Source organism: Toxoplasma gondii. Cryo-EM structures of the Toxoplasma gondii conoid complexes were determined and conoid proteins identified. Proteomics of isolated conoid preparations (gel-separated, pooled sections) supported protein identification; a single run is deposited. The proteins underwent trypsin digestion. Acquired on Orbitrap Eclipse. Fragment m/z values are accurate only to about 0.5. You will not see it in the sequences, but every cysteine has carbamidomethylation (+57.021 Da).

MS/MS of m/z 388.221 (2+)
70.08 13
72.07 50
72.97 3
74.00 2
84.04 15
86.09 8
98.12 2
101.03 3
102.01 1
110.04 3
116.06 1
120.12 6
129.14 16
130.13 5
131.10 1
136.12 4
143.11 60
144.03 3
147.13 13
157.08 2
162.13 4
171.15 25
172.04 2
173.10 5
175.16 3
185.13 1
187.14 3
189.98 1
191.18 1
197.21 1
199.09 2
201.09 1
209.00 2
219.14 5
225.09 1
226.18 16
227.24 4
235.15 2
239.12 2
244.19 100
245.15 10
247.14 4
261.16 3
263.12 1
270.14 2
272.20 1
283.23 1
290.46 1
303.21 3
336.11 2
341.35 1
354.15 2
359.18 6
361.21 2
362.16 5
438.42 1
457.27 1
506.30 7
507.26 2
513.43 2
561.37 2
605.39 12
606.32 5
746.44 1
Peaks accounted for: Imm-P 70.08, Imm-V 72.07, Imm-F 120.12, y1-H2O 129.14, a2 143.11, y1 147.13, b2 171.15, y2-H2O 226.18, y2 244.19, b3 270.14, y5++ 303.21, y3 359.18, y4 506.30, y4 isotope 507.26, y5 605.39, y5 isotope 606.32
Best candidate: AVVFDPK
Estimated confidence: 99%
Next best: none in contention
Modified residues: none
Molecular formula: C37H58N8O10
Theoretical neutral mass: 774.4276 Da
Share of listed intensity explained: 71%
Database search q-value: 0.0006
Protein: Uncharacterized protein (TGME49_227000, S8F125)
Protein's organism: Toxoplasma gondii
Precursor neutral mass: 774.427 Da
Residues whose order the peaks leave open: A1-V2